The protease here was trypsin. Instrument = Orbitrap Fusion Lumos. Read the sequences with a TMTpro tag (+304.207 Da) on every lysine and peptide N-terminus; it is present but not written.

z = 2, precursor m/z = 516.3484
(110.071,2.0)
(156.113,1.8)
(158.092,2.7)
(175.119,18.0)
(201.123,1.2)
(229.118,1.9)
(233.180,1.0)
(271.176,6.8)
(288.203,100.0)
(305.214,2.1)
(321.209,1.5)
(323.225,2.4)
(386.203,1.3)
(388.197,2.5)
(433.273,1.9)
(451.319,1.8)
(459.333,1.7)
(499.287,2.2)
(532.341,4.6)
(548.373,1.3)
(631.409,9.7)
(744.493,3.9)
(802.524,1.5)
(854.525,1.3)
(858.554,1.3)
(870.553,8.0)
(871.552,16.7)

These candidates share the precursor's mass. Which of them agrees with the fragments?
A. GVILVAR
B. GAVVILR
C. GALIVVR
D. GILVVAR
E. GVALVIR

Choose B, GAVVILR. Count the b and y ions that match: 1 for A, 6 for B, 2 for C, 1 for D and 4 for E.

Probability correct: 95%
Fragment assignments:
y1-NH3	158.092
y1	175.119
y2-NH3	271.176
y2	288.203
intact tag	305.214
b2	433.273
b3	532.341
b4	631.409
b5	744.493